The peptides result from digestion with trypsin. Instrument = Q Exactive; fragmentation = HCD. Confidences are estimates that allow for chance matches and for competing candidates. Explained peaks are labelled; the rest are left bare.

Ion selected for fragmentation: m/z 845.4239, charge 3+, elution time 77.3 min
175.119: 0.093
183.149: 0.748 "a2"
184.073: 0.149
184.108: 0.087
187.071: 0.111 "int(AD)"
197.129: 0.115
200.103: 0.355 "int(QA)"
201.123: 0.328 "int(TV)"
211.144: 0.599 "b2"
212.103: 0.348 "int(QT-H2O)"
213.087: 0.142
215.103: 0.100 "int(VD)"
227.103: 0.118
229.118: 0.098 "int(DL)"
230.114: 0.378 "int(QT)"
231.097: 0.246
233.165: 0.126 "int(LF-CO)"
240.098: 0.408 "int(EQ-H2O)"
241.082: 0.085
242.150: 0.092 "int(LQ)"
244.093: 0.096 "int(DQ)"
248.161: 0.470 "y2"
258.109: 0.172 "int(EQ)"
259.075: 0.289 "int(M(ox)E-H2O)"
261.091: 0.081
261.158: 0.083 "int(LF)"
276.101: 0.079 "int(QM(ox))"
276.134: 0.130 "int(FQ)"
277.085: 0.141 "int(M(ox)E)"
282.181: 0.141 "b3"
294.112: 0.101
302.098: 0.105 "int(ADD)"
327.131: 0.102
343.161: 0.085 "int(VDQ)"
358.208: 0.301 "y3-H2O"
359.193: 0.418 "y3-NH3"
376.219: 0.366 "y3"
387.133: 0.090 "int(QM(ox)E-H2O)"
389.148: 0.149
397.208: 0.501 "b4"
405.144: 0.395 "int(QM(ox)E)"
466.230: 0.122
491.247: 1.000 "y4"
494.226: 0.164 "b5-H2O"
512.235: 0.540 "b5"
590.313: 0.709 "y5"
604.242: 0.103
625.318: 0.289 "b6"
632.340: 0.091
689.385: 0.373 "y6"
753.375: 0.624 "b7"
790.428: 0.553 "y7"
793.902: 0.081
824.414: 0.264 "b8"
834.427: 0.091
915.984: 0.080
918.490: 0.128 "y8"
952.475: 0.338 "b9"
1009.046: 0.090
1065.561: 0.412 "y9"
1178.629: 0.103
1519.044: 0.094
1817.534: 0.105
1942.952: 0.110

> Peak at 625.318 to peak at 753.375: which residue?
Observed difference: 128.057. Matching residue: glutamine (Q). Residue mass: 128.059.

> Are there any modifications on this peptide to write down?
Yes, it has oxidation on M10.

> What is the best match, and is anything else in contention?
#1 PLADDLQAQM(ox)EQLFQTVVDQTK (0.99)

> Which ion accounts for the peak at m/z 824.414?
That peak, m/z 824.414, is b8: the first 8 residues (PLADDLQA), charge 1+.